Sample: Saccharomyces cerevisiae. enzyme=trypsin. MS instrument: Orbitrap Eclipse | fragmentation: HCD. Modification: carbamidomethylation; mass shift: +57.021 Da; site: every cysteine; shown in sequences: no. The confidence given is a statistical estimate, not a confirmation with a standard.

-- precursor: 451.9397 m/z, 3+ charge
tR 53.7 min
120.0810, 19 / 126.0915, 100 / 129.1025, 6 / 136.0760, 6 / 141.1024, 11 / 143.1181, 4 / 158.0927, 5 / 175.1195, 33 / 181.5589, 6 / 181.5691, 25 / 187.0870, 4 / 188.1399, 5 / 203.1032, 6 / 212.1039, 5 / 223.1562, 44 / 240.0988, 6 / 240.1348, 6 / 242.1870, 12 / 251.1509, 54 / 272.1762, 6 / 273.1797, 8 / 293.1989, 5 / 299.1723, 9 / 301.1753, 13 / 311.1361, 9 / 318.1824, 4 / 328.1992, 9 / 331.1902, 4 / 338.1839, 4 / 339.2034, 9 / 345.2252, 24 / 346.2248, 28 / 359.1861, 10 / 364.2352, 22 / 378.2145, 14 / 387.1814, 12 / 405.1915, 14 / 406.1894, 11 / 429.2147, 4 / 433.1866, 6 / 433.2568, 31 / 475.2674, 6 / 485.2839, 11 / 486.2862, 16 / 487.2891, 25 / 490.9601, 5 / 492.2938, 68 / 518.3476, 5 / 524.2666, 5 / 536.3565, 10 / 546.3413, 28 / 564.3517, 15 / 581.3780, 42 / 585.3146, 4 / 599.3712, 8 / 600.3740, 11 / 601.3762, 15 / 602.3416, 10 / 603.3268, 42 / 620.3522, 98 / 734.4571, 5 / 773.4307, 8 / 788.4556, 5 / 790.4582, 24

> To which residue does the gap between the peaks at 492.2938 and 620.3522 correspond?
Between the peaks lies a gap of 128.0584, matching glutamine (Q), for which the residue mass is 128.0586.

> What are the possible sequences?
HILSIK[+42.0106]QFK[+42.0106]R - probable

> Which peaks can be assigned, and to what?
175.1195 y1 | 345.2252 y2 | 492.2938 y3 | 620.3522 y4 | 790.4582 y5 | 251.1509 b2 | 364.2352 b3 | 564.3517 b5 | 734.4571 b6 | 158.0927 y1-NH3 | 328.1992 y2-NH3 | 475.2674 y3-NH3 | 602.3416 y4-H2O | 603.3268 y4-NH3 | 773.4307 y5-NH3 | 346.2248 b3-H2O | 433.2568 b4-H2O | 546.3413 b5-H2O | 223.1562 a2 | 536.3565 a5 | 299.1723 internal K[+42.0106]Q | 318.1824 internal FK[+42.0106] | 120.0810 imm. F | 126.0915 imm. K(ac)-NH3 | 143.1181 imm. K(ac)

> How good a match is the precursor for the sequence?
We calculate m/z 451.9382, so the error is +3.3 ppm.